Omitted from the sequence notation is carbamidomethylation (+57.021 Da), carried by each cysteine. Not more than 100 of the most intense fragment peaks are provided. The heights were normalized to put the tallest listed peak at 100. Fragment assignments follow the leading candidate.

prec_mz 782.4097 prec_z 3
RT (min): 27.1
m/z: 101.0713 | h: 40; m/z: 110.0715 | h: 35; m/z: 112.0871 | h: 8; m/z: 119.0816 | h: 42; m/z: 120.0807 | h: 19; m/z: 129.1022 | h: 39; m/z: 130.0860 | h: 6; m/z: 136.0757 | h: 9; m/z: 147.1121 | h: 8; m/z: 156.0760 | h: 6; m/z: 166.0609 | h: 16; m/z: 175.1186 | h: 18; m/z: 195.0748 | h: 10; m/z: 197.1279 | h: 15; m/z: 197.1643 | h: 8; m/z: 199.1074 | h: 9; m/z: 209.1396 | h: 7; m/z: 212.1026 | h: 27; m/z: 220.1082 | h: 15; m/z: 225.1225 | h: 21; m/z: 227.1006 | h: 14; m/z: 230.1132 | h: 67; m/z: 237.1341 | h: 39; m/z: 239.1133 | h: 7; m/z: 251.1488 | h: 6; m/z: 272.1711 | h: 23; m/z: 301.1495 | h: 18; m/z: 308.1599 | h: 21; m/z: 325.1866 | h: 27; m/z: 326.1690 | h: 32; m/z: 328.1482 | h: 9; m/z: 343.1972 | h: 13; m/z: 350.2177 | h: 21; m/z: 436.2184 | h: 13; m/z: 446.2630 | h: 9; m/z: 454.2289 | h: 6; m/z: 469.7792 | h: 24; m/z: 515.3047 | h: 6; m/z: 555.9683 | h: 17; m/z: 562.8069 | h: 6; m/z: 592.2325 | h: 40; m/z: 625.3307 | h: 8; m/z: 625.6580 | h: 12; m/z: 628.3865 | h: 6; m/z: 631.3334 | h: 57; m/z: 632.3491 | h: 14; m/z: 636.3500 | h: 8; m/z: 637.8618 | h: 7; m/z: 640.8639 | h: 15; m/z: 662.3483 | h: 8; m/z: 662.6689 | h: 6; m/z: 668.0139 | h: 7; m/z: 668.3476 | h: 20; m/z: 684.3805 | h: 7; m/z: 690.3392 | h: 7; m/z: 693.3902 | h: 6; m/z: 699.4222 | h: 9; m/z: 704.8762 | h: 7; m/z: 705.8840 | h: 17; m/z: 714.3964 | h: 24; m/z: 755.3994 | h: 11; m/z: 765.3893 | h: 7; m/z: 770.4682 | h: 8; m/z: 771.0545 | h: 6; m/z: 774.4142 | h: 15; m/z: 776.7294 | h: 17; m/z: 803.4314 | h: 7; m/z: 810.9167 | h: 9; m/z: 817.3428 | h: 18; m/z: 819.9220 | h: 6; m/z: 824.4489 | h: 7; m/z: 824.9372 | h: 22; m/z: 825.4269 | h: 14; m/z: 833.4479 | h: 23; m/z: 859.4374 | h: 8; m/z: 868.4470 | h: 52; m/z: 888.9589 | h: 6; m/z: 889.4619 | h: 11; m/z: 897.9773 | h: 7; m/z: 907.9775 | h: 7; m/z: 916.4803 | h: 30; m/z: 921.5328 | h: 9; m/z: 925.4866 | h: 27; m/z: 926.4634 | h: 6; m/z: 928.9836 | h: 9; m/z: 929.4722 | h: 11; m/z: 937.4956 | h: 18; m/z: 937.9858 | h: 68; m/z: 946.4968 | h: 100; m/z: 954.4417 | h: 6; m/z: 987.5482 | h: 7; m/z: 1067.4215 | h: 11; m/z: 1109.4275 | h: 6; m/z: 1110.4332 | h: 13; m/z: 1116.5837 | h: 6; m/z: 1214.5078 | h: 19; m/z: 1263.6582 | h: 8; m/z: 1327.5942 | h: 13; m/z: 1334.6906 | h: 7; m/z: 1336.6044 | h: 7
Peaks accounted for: 101.0713 -> immonium Q | 110.0715 -> immonium H | 112.0871 -> immonium R-NH3 | 120.0807 -> immonium F | 175.1186 -> y1 | 197.1279 -> a2 | 225.1225 -> b2 | 272.1711 -> y2 | 308.1599 -> b3-H2O | 325.1866 -> int. LTQ-H2O | 326.1690 -> b3 | 328.1482 -> int. PET | 343.1972 -> int. LTQ | 350.2177 -> y6++ | 436.2184 -> b4-H2O | 454.2289 -> b4 | 469.7792 -> y9++ | 515.3047 -> y4 | 628.3865 -> y5 | 632.3491 -> y12-NH3++ | 640.8639 -> y12++ | 699.4222 -> y6 | 705.8840 -> y13-NH3++ | 714.3964 -> y13++ | 770.4682 -> y7 | 774.4142 -> y14-NH3++ | 776.7294 -> precursor-NH3+++ | 824.4489 -> y15-H2O++ | 824.9372 -> y15-NH3++ | 833.4479 -> y15++ | 888.9589 -> y16-H2O++ | 889.4619 -> y16-NH3++ | 897.9773 -> y16++ | 921.5328 -> y9-NH3 | 937.4956 -> y17-H2O++ | 937.9858 -> y17-NH3++ | 946.4968 -> y17++
Call: (pyro)-QLTQPETHFGREPAAAISRPR
ID confidence: almost certain, 99%
Mods: cyclisation to pyroglutamate on the N-terminus
Error: +1.6 ppm
Intensity explained: 45%
Protein: Drebrin-like protein (DBNL, Q9UJU6)
Neutral mass: 2344.207 Da

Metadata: The sample comes from Homo sapiens. The sample: strain: SW480; material: colon carcinoma cells; treatment: KP1537; extract: cytoplasmic fraction; method: shotgun LC-MS/MS, Q Exactive. The enzyme used for digestion was trypsin. Fragmentation: HCD.